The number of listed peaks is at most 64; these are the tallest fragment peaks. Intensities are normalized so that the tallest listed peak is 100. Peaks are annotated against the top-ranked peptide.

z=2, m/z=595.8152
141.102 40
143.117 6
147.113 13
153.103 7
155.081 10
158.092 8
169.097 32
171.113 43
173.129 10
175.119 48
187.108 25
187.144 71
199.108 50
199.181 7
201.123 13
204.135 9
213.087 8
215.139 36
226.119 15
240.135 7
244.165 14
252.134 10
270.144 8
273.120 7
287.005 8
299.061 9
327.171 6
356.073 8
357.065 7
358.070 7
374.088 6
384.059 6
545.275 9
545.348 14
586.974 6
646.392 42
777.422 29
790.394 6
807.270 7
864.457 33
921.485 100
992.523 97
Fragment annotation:
175.119 → y1
545.348 → y5
646.392 → y6
777.422 → y7
864.457 → y8
921.485 → y9
992.523 → y10
199.108 → b2
270.144 → b3
327.171 → b4
158.092 → y1-NH3
252.134 → b3-H2O
171.113 → a2
141.102 → int(PA-CO)
169.097 → int(PA)
173.129 → int(IS-CO)
201.123 → int(IS)
226.119 → int(PAG)
Rank 1: TPAGSMTGISIR - 0.99
PTMs: none
Formula: C49H87N15O17S
Error: +2.8 ppm
Source protein: Nucleoporin NUP188 (NUP188, A0A9L0RLN4)
Organism: Equus caballus
Order taken from the database: T1-P2, G8-I11

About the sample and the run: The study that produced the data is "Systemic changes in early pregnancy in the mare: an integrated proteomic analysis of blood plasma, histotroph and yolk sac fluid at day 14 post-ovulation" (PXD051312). This one is from Equus caballus. Plasma lysed in Na2CO3 with inhibitors, sonicated, urea/thiourea denatured, reduced (DTT), alkylated (iodoacetamide), Lys-C/trypsin digested, lipids precipitated with formic acid, desalted; processed in batches of 12; LC-MS/MS on Orbitrap (Exactive Plus / Exploris 480). The peptides come from proteins digested with trypsin. Fragmentation = HCD.